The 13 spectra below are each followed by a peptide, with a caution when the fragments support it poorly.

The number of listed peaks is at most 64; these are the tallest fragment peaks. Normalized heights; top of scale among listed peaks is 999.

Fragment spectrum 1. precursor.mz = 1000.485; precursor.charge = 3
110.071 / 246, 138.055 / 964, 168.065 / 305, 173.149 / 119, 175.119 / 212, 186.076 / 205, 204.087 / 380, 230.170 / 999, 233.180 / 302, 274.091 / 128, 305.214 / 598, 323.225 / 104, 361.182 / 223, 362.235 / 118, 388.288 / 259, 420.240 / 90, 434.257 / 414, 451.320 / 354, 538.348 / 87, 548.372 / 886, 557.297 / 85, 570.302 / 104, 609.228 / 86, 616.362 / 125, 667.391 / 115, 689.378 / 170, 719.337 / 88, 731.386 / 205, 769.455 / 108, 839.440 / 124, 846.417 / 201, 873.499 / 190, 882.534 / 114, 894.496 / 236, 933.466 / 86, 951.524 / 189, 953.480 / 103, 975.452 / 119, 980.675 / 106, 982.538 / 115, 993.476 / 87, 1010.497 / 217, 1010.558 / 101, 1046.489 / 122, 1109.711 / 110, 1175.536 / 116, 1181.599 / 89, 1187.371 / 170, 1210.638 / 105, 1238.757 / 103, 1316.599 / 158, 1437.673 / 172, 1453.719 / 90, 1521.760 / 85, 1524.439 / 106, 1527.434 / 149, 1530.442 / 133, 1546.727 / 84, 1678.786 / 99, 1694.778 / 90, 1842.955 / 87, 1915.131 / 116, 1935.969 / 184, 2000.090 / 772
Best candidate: (tmtpro)-GFSGLQGPP(ox)GSP(ox)GSP(ox)GEQGPSGASGPAGPR (confidence 0.35); else other (confidence 0.65)
Assignments:
175.119: y1
305.214: whole tag
362.235: b1
719.337: y16(2+)
894.496: b6
951.524: b7
953.480: y11
993.476: y12-NH3
1010.497: y12
1437.673: y16
1694.778: y19

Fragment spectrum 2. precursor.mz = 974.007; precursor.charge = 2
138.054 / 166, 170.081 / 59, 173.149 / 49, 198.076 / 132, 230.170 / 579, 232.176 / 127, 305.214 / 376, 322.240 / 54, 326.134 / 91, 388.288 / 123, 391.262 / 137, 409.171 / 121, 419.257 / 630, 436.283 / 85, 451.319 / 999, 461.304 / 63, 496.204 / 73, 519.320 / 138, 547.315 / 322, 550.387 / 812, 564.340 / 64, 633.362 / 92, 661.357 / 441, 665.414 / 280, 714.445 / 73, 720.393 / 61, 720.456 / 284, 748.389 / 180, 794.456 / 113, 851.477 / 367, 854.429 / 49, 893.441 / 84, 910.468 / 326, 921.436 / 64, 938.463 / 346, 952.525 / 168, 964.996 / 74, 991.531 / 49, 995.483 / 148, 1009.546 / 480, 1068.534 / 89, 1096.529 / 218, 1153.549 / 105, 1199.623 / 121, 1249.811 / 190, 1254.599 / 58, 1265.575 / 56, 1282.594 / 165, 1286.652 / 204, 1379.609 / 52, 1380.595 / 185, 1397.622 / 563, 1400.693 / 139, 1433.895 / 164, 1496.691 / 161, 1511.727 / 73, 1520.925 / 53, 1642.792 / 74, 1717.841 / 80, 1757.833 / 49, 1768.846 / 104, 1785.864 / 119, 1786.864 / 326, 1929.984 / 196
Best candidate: (tmtpro)-NQNSW(kyn)GTGEDVK(tmtpro) (confidence 0.90)
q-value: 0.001
Assignments:
305.214: whole tag
391.262: a1
419.257: b1
451.319: y1
519.320: a2
547.315: b2
550.387: y2
633.362: a3
661.357: b3
665.414: y3
720.393: a4
748.389: b4
794.456: y4
851.477: y5
910.468: a5
921.436: b5-NH3
938.463: b5
952.525: y6
964.996: p-H2O(2+)
991.531: y7-H2O
995.483: b6
1009.546: y7
1068.534: a7
1096.529: b7
1153.549: b8
1199.623: y8
1254.599: a9
1265.575: b9-NH3
1282.594: b9
1286.652: y9
1379.609: b10-H2O
1380.595: b10-NH3
1397.622: b10
1400.693: y10
1496.691: b11
1511.727: y11-NH3

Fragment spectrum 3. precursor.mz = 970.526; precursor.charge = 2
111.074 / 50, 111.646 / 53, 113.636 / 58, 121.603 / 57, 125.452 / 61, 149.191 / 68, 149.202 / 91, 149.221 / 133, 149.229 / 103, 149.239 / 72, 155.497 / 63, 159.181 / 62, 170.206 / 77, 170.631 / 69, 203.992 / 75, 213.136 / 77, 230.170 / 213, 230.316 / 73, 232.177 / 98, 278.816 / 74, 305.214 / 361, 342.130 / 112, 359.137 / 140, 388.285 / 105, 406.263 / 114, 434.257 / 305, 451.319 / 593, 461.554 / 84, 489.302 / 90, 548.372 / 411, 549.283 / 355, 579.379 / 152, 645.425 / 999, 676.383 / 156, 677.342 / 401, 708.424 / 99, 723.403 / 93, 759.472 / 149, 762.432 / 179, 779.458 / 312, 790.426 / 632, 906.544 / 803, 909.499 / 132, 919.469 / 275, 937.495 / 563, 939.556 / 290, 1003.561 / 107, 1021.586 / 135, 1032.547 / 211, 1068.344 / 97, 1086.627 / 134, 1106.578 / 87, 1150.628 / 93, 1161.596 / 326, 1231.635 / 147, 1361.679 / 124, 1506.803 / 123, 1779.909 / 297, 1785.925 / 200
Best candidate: (tmtpro)-EDQIFPM(ox)NPPK(tmtpro) (confidence 0.65); else (tmtpro)-EDQIFP(ox)MNPPK(tmtpro) (confidence 0.10); else other (confidence 0.25)
Assignments for the first candidate:
305.214: whole tag
359.137: int(PM(ox)N)
406.263: a1
434.257: b1
451.319: y1
548.372: y2
549.283: b2
645.425: y3
677.342: b3
759.472: y4
762.432: a4
790.426: b4
909.499: a5
937.495: b5
939.556: y6-CH4SO
1003.561: y6
1086.627: y7-CH4SO
1150.628: y7
1231.635: b8-CH4SO
1506.803: y10

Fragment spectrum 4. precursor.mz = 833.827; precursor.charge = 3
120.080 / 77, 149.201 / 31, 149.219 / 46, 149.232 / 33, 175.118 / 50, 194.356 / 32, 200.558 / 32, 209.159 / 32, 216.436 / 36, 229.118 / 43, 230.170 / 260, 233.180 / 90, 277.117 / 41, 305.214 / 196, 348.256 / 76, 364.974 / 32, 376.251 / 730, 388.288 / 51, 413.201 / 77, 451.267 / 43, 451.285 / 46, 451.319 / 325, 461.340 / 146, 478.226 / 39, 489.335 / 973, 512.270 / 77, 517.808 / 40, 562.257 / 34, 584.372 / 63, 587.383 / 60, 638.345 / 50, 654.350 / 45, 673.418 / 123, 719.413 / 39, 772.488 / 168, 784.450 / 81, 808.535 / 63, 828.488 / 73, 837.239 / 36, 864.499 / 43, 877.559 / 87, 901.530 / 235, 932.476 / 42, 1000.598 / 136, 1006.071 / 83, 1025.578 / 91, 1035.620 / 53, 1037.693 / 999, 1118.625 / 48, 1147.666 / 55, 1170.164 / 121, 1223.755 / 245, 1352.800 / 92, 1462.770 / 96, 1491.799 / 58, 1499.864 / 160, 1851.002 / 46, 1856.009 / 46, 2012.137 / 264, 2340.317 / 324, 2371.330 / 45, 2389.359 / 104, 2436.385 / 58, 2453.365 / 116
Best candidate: (tmtpro)-AIPSVEVFEGEPGK(tmtpro)K(tmtpro) (confidence 0.99)
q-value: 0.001
Assignments:
120.080: imm. F
229.118: int(VE)
277.117: int(FE)
305.214: whole tag
348.256: a1
376.251: b1
413.201: int(PSVE)
451.319: y1
461.340: a2
489.335: b2
512.270: int(PSVEV)
587.383: int(PGK(tmtpro))
673.418: b4
772.488: b5
864.499: y10(2+)
901.530: b6
1000.598: b7
1006.071: y13(2+)
1037.693: y4
1147.666: b8
1223.755: y6
1352.800: y7
1462.770: b11
1499.864: y8

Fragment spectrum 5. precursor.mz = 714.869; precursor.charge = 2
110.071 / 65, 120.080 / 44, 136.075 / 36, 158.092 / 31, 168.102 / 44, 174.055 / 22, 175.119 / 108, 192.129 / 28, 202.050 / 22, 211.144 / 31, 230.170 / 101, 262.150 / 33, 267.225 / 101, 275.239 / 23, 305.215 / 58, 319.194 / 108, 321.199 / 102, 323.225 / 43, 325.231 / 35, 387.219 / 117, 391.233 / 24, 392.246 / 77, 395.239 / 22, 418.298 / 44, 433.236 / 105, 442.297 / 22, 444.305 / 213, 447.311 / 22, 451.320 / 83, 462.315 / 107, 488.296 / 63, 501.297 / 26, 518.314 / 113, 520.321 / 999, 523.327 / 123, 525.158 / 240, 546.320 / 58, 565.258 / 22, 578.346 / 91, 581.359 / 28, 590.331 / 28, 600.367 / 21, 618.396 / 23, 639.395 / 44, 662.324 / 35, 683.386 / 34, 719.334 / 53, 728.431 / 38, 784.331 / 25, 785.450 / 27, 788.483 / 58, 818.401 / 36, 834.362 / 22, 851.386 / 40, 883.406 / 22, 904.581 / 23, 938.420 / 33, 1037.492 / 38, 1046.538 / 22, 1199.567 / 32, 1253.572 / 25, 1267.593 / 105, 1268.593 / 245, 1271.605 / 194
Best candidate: [+304.2071]-SVSPLVW[+31.9898]C[+45.9877]R (confidence 0.40); else other (confidence 0.60)
Assignments:
158.092: y1-NH3
175.119: y1
305.215: whole tag
392.246: b1
525.158: y3-NH3
578.346: b3
788.483: b5
834.362: y6-NH3
851.386: y6
938.420: y7
1037.492: y8

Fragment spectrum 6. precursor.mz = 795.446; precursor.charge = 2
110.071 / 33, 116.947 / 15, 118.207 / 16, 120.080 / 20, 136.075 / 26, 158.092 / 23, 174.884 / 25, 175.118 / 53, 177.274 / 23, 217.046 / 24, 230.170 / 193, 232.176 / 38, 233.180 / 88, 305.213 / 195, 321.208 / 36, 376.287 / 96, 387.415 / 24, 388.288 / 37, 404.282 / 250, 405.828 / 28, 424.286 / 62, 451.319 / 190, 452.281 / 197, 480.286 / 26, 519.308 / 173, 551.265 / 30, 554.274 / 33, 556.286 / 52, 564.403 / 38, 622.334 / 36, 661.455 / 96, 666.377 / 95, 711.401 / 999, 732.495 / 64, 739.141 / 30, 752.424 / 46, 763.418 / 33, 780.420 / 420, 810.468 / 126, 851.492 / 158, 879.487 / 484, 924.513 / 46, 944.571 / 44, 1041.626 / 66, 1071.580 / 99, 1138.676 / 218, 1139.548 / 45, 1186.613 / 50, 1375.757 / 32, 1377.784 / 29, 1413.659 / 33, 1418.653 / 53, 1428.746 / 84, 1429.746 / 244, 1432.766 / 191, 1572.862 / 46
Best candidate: (tmtpro)-VDFNVPM(diox)K(tmtpro) (confidence 0.90)
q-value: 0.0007
Assignments:
120.080: imm. F
305.213: whole tag
376.287: a1
404.282: b1
451.319: y1
519.308: b2
666.377: b3
711.401: y3
752.424: a4
780.420: b4
810.468: y4
851.492: a5
879.487: b5
924.513: y5
1071.580: y6
1186.613: y7

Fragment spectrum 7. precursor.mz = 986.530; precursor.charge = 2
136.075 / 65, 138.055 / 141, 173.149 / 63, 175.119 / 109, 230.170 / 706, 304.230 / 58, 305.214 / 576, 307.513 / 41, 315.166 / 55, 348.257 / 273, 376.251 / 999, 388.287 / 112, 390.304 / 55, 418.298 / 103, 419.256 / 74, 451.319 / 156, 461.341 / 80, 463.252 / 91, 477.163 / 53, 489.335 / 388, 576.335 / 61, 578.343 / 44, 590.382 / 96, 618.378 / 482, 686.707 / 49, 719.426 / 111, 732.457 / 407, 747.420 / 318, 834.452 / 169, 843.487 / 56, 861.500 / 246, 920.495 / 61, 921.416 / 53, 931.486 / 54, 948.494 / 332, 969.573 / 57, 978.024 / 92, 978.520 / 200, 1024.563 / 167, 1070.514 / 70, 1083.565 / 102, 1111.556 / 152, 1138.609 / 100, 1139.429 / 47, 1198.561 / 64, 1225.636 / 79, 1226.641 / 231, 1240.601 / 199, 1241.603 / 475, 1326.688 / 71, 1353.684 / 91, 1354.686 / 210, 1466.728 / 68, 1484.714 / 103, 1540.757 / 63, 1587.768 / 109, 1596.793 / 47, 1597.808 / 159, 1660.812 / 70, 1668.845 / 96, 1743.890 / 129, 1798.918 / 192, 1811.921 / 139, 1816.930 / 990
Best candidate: (tmtpro)-ALEESNYELE(-h2o)GK(tmtpro) (confidence 0.90)
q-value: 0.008
Assignments:
136.075: imm. Y
305.214: whole tag
348.257: a1
376.251: b1
451.319: y1
461.341: a2
489.335: b2
590.382: a3
618.378: b3
719.426: a4
732.457: y4
747.420: b4
834.452: b5
843.487: y5-H2O
861.500: y5
920.495: a6
948.494: b6
978.024: p-NH3(2+)
978.520: p-NH3(2+) 13C
1024.563: y6
1083.565: a7
1111.556: b7
1138.609: y7
1225.636: y8
1240.601: b8
1353.684: b9
1354.686: y9
1596.793: y11

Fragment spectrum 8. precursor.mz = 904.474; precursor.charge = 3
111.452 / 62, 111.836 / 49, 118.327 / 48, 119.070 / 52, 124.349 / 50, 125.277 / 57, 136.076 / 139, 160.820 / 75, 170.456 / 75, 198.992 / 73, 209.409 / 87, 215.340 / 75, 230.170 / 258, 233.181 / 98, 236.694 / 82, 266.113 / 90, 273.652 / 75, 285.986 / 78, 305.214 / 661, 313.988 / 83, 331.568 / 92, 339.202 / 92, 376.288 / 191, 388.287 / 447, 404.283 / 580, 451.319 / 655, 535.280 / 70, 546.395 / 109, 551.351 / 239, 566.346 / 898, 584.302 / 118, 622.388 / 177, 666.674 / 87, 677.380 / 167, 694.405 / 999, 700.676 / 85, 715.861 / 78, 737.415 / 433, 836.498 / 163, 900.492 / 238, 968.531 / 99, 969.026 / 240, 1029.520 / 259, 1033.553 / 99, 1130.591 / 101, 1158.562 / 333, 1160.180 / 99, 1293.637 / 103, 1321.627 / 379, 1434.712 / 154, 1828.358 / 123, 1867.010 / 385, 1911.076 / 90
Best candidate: [+304.2071]-VFADYEEYIK[+304.2071]C[+45.9877]QDK[+304.2071] as its M+2 isotope (confidence 0.90)
Assignments:
136.076: imm. Y
305.214: whole tag
376.288: a1
404.283: b1
451.319: y1
546.395: int(IK[+304.2071])
551.351: b2
566.346: y2
622.388: b3
677.380: y3-NH3
694.405: y3
737.415: b4
1029.520: b6
1158.562: b7
1293.637: a8
1321.627: b8
1434.712: b9
1867.010: b10

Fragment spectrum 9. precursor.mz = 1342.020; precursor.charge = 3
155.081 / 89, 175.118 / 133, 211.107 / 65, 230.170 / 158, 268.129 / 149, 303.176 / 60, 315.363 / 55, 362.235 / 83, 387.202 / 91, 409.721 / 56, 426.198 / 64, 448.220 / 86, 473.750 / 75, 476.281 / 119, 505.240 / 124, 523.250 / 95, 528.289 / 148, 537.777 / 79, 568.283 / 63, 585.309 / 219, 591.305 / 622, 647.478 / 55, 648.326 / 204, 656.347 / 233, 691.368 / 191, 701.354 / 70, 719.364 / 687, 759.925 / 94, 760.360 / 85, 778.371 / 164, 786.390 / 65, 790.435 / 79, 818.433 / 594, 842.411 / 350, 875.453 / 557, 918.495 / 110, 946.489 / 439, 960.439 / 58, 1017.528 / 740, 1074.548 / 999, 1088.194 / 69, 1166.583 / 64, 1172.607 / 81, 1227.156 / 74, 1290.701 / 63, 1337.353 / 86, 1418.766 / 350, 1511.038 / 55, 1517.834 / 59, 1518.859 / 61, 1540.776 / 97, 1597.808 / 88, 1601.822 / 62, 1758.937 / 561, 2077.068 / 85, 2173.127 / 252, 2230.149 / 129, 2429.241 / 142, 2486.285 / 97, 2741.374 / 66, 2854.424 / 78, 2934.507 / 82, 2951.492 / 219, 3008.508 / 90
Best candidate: none found

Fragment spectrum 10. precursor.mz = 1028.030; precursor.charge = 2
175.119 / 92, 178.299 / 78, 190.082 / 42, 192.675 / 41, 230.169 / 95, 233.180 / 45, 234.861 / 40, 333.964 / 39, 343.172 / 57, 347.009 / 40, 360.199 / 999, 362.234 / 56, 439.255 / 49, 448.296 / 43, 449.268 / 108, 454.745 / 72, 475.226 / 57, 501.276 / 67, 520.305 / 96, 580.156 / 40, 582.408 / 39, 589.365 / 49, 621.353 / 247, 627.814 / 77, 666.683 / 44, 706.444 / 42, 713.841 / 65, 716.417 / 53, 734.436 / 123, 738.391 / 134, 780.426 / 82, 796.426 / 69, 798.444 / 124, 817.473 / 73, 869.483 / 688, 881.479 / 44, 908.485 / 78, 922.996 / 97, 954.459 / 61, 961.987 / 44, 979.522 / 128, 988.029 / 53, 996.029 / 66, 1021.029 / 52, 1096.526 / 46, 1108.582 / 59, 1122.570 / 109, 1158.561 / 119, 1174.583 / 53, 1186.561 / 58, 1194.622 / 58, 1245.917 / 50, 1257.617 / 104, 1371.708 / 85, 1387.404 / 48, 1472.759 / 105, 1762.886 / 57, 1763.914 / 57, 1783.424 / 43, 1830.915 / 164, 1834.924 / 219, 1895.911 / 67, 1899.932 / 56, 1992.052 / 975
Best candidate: (tmtpro)-GSATLM(ox)W(kyn)DAPLLDGGAR (confidence 0.90)
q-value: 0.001
Assignments:
175.119: y1
343.172: y4-NH3
360.199: y4
362.234: b1
439.255: int(PLLD)
449.268: b2
475.226: y5
520.305: b3
621.353: b4
706.444: a5
734.436: b5
798.444: y8
817.473: b6-CH4SO
869.483: y9
881.479: b6
996.029: p-CH4SO(2+)
1122.570: b8-CH4SO
1174.583: y11
1257.617: b9

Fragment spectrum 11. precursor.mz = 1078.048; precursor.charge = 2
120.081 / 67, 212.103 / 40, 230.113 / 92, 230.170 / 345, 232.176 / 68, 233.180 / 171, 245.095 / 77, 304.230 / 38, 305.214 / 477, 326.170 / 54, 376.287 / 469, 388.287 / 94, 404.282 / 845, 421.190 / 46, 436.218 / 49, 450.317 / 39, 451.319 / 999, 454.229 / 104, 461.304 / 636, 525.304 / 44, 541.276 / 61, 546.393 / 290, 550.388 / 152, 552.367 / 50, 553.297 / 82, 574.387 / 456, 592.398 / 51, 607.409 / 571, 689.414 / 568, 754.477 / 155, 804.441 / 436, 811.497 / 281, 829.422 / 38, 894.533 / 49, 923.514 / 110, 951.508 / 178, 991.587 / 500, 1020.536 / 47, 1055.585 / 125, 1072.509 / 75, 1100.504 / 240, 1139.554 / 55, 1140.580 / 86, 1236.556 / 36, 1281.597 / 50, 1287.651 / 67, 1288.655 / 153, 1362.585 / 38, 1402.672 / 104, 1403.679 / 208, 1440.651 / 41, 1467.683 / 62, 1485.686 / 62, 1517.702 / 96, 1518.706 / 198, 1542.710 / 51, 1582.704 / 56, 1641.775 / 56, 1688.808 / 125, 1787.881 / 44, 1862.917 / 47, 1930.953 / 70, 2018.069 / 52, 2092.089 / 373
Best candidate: [+304.2071]-VGIN[+0.9840]DFC[+45.9877]PM[+15.9949]GFGVK[+304.2071] (confidence 0.70); else [+304.2071]-VGIN[+0.9840]DFC[+45.9877]P[+15.9949]MGFGVK[+304.2071] (confidence 0.15)
Assignments for the first candidate:
120.081: imm. F
245.095: int(PM[+15.9949])
305.214: whole tag
376.287: a1
404.282: b1
451.319: y1
461.304: b2
546.393: a3
550.388: y2
574.387: b3
607.409: y3
689.414: b4
754.477: y4
804.441: b5
811.497: y5
894.533: y6-CH4SO
923.514: a6
951.508: b6
991.587: y7-CH4SO
1055.585: y7
1072.509: a7
1100.504: b7
1140.580: y8-CH4SO
1287.651: y9-CH4SO
1402.672: y10-CH4SO
1517.702: y11-CH4SO

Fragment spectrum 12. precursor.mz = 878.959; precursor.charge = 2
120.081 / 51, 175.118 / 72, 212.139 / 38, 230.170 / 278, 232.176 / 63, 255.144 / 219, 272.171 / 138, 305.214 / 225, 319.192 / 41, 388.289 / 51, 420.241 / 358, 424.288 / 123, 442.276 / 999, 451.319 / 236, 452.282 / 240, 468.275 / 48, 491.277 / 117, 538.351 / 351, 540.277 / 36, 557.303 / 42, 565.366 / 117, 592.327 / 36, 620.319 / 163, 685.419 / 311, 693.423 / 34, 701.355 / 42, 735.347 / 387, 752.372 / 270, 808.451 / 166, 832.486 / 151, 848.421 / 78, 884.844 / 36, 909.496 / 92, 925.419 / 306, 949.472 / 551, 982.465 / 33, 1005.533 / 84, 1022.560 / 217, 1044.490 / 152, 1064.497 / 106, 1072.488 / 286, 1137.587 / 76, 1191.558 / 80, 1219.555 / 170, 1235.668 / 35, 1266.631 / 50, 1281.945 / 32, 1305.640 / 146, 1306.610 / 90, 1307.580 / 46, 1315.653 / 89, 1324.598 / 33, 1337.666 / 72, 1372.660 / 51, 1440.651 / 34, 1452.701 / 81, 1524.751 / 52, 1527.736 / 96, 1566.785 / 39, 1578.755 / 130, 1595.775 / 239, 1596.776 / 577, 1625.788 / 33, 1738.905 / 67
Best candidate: (tmtpro)-FLQDTFGSDGLPR (confidence 0.90)
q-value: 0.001
Assignments:
120.081: imm. F
175.118: y1
255.144: y2-NH3
272.171: y2
305.214: whole tag
424.288: a1
442.276: y4
452.282: b1
540.277: y5-NH3
557.303: y5
565.366: b2
693.423: b3
701.355: y7
808.451: b4
848.421: y8
909.496: b5
949.472: y9
1064.497: y10
1305.640: y12
1315.653: b9
1372.660: b10

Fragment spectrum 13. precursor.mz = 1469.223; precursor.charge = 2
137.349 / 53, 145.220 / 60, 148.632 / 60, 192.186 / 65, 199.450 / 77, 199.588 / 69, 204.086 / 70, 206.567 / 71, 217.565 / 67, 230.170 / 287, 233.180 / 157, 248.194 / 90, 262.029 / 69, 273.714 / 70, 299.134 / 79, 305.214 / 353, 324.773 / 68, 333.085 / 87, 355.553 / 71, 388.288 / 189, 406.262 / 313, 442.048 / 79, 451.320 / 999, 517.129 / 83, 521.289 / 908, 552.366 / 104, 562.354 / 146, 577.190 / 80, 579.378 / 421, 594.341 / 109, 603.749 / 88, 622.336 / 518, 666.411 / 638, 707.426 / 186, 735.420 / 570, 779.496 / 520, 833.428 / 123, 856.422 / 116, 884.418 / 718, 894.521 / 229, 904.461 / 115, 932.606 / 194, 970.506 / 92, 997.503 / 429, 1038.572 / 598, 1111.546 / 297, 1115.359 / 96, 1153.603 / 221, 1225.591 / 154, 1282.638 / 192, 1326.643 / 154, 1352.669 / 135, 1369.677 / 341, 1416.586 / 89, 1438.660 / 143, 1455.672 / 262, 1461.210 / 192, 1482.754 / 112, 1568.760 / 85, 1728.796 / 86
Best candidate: [+304.2071]-TDTLC[+45.9877]LNNTEISEN[+0.9840]GSDLSQK[+304.2071] (confidence 0.90)
Assignments:
305.214: whole tag
406.262: b1
451.320: y1
521.289: b2
562.354: y2-NH3
579.378: y2
594.341: a3
622.336: b3
666.411: y3
707.426: a4
735.420: b4
779.496: y4
856.422: a5
884.418: b5
894.521: y5
997.503: b6
1038.572: y7
1111.546: b7
1153.603: y8
1225.591: b8
1282.638: y9
1326.643: b9
1369.677: y10
1438.660: b10-NH3
1455.672: b10
1482.754: y11
1568.760: b11

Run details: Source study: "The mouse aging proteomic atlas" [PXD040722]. Sample: Mus musculus. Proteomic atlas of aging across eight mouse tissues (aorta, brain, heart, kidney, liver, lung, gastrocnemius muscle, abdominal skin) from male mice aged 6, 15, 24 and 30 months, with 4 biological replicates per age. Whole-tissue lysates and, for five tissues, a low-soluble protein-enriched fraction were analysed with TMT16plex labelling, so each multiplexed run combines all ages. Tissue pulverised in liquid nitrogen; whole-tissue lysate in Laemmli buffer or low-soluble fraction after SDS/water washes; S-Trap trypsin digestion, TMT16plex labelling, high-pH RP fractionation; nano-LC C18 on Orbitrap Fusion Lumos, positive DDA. Protein digestion was performed with trypsin. The instrument in this experiment was Orbitrap Fusion Lumos.